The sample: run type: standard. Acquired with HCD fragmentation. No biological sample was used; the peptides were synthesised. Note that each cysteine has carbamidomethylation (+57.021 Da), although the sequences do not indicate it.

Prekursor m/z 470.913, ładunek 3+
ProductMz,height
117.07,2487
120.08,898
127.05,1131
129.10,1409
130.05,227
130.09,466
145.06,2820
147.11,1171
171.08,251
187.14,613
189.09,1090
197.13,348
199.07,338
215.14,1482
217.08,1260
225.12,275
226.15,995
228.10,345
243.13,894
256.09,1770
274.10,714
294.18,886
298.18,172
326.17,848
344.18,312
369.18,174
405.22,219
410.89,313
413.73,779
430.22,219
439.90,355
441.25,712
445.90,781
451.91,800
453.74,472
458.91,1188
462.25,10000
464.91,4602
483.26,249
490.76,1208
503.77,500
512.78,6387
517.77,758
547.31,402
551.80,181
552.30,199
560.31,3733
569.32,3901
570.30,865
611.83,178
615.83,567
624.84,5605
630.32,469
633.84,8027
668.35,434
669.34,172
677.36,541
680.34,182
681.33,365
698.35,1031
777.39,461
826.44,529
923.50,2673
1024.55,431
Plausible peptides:
1. GSELTPKQEFFK	confident, 99%
Modifications: none
Matched intensity: 90%
Backbone bonds with an ion: 10 of 11
Observed mass: 1409.717 Da
Annotation: 147.11: y1 +K | 294.18: y2 +F | 441.25: y3 +F | 698.35: y5 +QE | 826.44: y6 +K | 413.73: y6 2+ | 923.50: y7 +P | 462.25: y7 2+ | 1024.55: y8 +T | 512.78: y8 2+ | 569.32: y9 2+ +L | 633.84: y10 2+ +E | 677.36: y11 2+ +S | 451.91: y11 3+ | 145.06: b2 +GS | 274.10: b3 +E | 129.10: y1-H2O | 130.09: y1-NH3 | 680.34: y5-H2O | 681.33: y5-NH3 | 453.74: y7-NH3 2+ | 503.77: y8-H2O 2+ | 560.31: y9-H2O 2+ | 624.84: y10-H2O 2+ | 668.35: y11-H2O 2+ | 127.05: b2-H2O | 256.09: b3-H2O | 369.18: b4-H2O | 117.07: a2 | 464.91: p-H2O 3+ | 187.14: int. LT-CO | 189.09: int. SE-CO | 197.13: int. LT-H2O | 199.07: int. SE-H2O | 215.14: int. LT | 217.08: int. SE | 225.12: int. EL-H2O | 226.15: int. PK | 243.13: int. EL | 326.17: int. ELT-H2O | 344.18: int. ELT | 483.26: int. PKQE | 630.32: int. PKQEF | 777.39: int. PKQEFF | 120.08: imm(F)